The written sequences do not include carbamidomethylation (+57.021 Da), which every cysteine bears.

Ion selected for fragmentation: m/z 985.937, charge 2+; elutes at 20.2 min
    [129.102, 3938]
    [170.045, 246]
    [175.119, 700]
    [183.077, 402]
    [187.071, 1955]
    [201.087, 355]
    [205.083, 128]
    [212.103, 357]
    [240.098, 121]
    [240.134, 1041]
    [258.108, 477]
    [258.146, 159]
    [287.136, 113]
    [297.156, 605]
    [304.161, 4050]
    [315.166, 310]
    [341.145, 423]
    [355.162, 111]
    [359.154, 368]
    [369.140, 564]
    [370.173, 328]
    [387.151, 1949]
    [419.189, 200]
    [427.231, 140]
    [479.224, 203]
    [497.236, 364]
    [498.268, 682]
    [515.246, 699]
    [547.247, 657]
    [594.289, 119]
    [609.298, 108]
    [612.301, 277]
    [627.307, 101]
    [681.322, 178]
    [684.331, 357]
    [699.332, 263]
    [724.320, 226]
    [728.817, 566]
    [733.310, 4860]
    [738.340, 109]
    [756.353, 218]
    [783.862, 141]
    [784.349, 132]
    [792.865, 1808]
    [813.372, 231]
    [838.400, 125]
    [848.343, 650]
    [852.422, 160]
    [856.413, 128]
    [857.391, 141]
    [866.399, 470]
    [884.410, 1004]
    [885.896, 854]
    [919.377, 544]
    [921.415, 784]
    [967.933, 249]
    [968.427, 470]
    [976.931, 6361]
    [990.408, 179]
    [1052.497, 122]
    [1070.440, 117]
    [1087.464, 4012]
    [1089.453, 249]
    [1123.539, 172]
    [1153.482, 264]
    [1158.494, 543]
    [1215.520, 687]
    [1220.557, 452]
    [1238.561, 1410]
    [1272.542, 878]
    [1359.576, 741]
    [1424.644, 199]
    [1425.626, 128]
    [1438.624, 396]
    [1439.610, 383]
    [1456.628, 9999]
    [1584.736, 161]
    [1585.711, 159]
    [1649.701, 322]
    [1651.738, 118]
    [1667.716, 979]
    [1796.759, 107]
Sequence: EAGEKPSGGAPAADGEQDER (99%)
Modifications: none | Chemical formula: C78H123N25O35 | Monoisotopic mass: 1969.8613 Da | Matched intensity: 86% | Bonds covered: 18 of 19 | Residues the ladder does not order: G15-E16
Annotated peaks:
ion	m/z
y1	175.119
b2-H2O	183.077
internal-GE	187.071
b2	201.087
b3-H2O	240.098
internal-APA	240.134
b3	258.108
internal-EK	258.146
y2-NH3	287.136
internal-GAPA	297.156
y2	304.161
internal-GEK	315.166
internal-PAAD	355.162
a4	359.154
b4-H2O	369.140
internal-PSGGA	370.173
b4	387.151
y3	419.189
b5-H2O	497.236
b5	515.246
y4	547.247
b6-H2O	594.289
b6	612.301
b7-H2O	681.322
b7	699.332
y15^2	728.817
y6	733.310
b8-H2O	738.340
b8	756.353
y16-H2O^2	783.862
y16-NH3^2	784.349
y16^2	792.865
b9	813.372
y7	848.343
a10	856.413
y17^2	857.391
b10-H2O	866.399
b10	884.410
y18^2	885.896
y8	919.377
y19^2	921.415
precursor-H2O^2	976.931
y9	990.408
b12	1052.497
y10-NH3	1070.440
y10	1087.464
b13	1123.539
y11	1158.494
y12	1215.520
b14-H2O	1220.557
b14	1238.561
y13	1272.542
y14	1359.576
y15-H2O	1438.624
y15-NH3	1439.610
y15	1456.628
y16	1584.736
b18-H2O	1649.701
b18	1667.716
b19	1796.759

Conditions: Sample from Homo sapiens. The proteins were cleaved with trypsin. Fragmentation mode: HCD.